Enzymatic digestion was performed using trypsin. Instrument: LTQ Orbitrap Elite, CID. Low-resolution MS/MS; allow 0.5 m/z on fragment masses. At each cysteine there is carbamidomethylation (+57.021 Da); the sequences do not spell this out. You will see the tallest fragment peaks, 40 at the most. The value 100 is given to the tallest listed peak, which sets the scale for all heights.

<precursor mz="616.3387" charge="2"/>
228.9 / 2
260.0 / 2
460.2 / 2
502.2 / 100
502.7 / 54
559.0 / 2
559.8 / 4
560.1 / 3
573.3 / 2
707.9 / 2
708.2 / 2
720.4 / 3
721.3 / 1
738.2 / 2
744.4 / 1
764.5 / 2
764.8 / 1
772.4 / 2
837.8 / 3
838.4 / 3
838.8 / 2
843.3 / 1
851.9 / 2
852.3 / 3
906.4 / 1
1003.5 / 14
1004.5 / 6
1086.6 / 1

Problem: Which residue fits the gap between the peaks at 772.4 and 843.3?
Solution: gap=70.9; residue=alanine (A); residue mass=71.0

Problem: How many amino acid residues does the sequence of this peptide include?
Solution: Residues: 10.

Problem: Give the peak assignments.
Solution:
460.2,y4
573.3,y5
720.4,y6
1003.5,y8
502.2,y8^2+
559.8,y9^2+
772.4,b6
843.3,b7
721.3,y6 M+1
1004.5,y8 M+1

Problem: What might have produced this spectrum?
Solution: IDPWFIAELK (high)

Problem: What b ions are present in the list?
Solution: b6 and b7.

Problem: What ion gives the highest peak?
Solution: The peak at m/z 502.2 comes from y8^2+, that is, the last 8 residues (PWFIAELK), charge 2+.

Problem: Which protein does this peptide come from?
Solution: Carbamoyl phosphate synthase large chain (carB, A0A154IBE9, Rhizobium leguminosarum), residues 514 to 523 (other genes whose proteins hold it: 1).

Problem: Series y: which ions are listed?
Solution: y4, y5, y6, y8 and y9.